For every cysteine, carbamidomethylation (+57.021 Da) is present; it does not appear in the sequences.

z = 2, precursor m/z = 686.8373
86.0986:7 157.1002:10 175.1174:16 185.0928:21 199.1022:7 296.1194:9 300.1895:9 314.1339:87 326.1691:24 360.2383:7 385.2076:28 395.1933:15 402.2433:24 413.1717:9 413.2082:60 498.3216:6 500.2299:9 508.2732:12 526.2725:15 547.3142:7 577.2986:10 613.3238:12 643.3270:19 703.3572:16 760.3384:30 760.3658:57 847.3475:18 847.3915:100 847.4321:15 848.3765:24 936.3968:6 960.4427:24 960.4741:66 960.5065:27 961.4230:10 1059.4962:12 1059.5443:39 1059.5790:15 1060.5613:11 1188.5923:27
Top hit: SPEVLSGGEDGAVR
Conf.: 99%
Mods: none
Calculated mass: 1371.6630 Da
Explained intensity: 69%
Bond coverage: 8 of 13
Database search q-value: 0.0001
Protein match: THO complex subunit 6 (THOC6, Q86W42)
Protein positions: 180-193
Organism: Homo sapiens
Measured neutral mass: 1371.660 Da
Residues whose order the peaks leave open: G7-D10, G11-V13
Peak identities: 86.0986 [imm(L/I)], 157.1002 [a2], 175.1174 [y1], 185.0928 [b2], 296.1194 [b3-18], 314.1339 [b3], 326.1691 [PEV internal], 385.2076 [a4], 395.1933 [b4-18], 402.2433 [y4], 413.2082 [b4], 508.2732 [b5-18], 613.3238 [b6], 643.3270 [y13^2+], 760.3658 [y8], 847.3915 [y9], 960.4741 [y10], 1059.5443 [y11], 1188.5923 [y12]

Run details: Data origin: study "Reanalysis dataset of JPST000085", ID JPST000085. Material from Homo sapiens was analysed. The sample: strain: 585A1 induced pluripotent stem cell line; material: cells. The enzyme used for digestion was trypsin. Data acquired on TripleTOF 5600.